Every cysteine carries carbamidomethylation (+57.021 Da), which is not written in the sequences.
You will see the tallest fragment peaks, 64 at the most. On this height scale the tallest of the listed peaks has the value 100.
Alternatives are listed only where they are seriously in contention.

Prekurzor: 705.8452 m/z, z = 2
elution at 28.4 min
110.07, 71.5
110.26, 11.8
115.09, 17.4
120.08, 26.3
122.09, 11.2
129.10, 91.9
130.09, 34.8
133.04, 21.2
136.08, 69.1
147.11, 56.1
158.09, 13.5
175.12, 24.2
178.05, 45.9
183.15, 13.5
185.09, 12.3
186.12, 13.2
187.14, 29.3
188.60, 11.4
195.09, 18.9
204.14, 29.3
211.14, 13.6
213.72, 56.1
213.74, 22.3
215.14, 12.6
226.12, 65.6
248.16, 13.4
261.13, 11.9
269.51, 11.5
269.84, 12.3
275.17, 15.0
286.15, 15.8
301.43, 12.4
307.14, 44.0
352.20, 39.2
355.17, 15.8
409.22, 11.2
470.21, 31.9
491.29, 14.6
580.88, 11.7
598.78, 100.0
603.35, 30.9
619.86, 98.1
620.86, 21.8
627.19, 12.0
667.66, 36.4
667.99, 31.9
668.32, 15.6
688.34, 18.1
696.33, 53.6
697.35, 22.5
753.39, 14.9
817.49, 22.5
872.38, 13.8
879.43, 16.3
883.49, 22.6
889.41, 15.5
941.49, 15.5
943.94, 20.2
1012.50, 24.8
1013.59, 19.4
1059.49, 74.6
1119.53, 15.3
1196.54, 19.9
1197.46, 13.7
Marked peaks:
147.11	y1+
307.14	y2+
470.21	y3+
1059.49	y8+
1196.54	y9+
598.78	y9++
215.14	b2+
352.20	b3+
409.22	b4+
941.49	b8+
129.10	y1-H2O+
130.09	y1-NH3+
187.14	a2+
110.07	imm H
133.04	imm C(cam)
136.08	imm Y
Best match: TLHGLQQYYCK [almost certain, 99%]
Modifications: only the fixed ones
Formula: C63H95N17O18S
Monoisotopic mass: 1409.6762 Da
Precursor mass error: -0.2 ppm
Share of listed intensity explained: 40%
Bond coverage: 6 of 10
From protein: RNA helicase (ddx39ab, Q803W0)
Taxon: Danio rerio
Neutral mass: 1409.676 Da
Peptide ends: one end was not made by the enzyme

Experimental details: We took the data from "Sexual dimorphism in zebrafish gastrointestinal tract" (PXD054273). The sample under study is from Danio rerio. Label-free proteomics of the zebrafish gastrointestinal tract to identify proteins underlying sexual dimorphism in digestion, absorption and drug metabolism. Sample conditions: material: gastrointestinal tract. Digestion enzyme: trypsin. Acquisition details: instrument Q Exactive HF, fragmentation HCD.